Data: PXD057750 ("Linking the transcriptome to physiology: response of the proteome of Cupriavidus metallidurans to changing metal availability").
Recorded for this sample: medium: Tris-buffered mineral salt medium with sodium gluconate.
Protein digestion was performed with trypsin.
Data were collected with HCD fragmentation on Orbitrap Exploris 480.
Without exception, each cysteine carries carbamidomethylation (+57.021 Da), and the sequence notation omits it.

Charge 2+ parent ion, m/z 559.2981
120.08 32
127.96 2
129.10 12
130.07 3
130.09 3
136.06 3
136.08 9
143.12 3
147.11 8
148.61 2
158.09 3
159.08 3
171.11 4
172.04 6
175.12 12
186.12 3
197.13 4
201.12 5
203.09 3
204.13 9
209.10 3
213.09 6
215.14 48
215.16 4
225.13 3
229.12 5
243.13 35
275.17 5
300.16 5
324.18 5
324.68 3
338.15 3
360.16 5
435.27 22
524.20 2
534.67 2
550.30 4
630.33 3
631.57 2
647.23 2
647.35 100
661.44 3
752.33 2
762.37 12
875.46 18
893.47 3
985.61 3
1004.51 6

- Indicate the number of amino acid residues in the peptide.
  Length: 9 residues.

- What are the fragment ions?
  647.35 is y5 | 215.14 is a2 | 243.13 is b2 | 120.08 is imm. F | 435.27 is y3 | 875.46 is y7 | 175.12 is y1 | 762.37 is y6 | 1004.51 is y8 | 213.09 is int(DP) | 201.12 is int(ID-CO) | 229.12 is int(ID) | 324.18 is y5++ | 360.16 is int(PDF) | 550.30 is y4 | 630.33 is y5-NH3 | 158.09 is y1-NH3 | 225.13 is b2-H2O

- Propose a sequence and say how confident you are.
  LEIDPDFLR
Chance of being right: 99%

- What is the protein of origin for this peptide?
  Cobalamin synthesis protein, P47K (Putative GTPase) (yjiA, Q1LS63), residues 211 to 219.

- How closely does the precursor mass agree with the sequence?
  Error in ppm: +0.1 (calculated m/z 559.2980).

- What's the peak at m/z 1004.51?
  It is y8 at m/z 1004.51: the last 8 residues (EIDPDFLR), charge 1+.

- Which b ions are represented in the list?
  b2.